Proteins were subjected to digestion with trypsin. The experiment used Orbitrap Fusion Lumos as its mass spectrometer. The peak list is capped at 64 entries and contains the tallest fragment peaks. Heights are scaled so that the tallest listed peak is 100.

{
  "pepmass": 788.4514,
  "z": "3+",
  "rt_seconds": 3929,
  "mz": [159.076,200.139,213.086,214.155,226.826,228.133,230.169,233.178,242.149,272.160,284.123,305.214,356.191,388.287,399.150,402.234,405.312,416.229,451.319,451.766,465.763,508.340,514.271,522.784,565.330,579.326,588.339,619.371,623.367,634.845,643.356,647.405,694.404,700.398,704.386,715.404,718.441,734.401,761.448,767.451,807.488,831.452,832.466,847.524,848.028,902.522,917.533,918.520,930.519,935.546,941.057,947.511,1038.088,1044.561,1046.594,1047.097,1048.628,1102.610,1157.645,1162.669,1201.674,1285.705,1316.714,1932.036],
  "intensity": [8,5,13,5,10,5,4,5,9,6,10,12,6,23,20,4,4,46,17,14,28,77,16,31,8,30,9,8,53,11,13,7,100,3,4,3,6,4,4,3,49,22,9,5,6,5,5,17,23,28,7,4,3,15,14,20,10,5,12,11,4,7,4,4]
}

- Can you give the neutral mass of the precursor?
  By the relation M = (m/z − 1.00728) × 3, M is 2362.332 Da.

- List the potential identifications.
  TGIPDADK[+304.2071]VNIQIADGK[+304.2071]
Estimated probability: 0.99

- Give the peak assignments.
  y4	694.40
y2	508.34
y3	623.37
y5	807.49
y6	935.55
internal-PDADK[+304.2071]V	930.52
internal-PDADK[+304.2071]	831.45
y14^2 iso1	1047.10
internal-PDAD	399.15
y1	451.32
y6-NH3	918.52
y14^2	1046.59
internal-PD	213.09
whole tag	305.21
y8	1162.67
internal-PDA	284.12
y7	1048.63
internal-IQ	242.15
b2	159.08
internal-ADK[+304.2071]	619.37
internal-DK[+304.2071]V	647.41
b3	272.16
internal-ADK[+304.2071]V	718.44
y10^2 iso1	848.03
internal-NIQ	356.19
internal-NI	228.13
internal-IQ-CO	214.16
internal-NI-CO	200.14
y10^2	847.52
y6-H2O	917.53
b8	1102.61
internal-DK[+304.2071]VN	761.45
internal-DADK[+304.2071]	734.40
b9	1201.67
y14-NH3^2	1038.09